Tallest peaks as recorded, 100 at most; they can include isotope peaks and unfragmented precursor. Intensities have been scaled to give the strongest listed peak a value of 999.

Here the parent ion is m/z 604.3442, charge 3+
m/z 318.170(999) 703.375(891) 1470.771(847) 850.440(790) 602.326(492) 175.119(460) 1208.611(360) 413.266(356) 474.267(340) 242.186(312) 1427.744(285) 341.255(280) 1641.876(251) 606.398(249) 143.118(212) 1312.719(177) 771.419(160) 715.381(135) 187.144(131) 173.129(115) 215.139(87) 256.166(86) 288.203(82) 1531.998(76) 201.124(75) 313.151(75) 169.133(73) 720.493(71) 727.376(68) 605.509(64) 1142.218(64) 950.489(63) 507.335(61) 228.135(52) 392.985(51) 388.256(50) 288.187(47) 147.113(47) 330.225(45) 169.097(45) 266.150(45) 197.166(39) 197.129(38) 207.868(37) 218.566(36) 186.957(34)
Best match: LKVPPAINQFTQALDR
ID confidence: 99%
Calculated monoisotopic mass: 1810.0101 Da
Explained intensity: 53%
Bonds covered: 8 of 15
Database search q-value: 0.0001
Source protein: Large ribosomal subunit protein eL8 (Rpl7a, P12970)
Residues: 74-89
Order taken from the database: L1-K2, P4-A6, I7-Q9, A13-D15
Assignments:
y1 +R: 175.119
y4 +ALD: 474.267
y5 +Q: 602.326
y6 +T: 703.375
y7 +F: 850.440
y13: 1470.771
b2 +LK: 242.186
b3 +V: 341.255
b6 +PPA: 606.398
y13-NH3^2+: 727.376
internal PA: 169.097
internal VP-CO: 169.133
internal VP: 197.129
internal IN: 228.135
internal PPA: 266.150

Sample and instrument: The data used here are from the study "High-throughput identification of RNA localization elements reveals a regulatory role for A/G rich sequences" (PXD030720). Sample species: Mus musculus. Desthiobiotinylated in vitro transcribed RNA probes on streptavidin beads incubated with differentiated CAD or N2a cell lysate; eluates TCA-precipitated, microwave-assisted trypsin digestion; nanoAcquity UPLC with Q Exactive, HCD; MaxQuant label-free. Experimental condition: material: RNA pull-down eluate from differentiated neuronal cell lysate; extract: desthiobiotinylated RNA affinity purification. Digestion: trypsin. The instrument in this experiment was Q Exactive HF. Where isotope peaks gave a fragment's charge, it was converted to its singly charged m/z.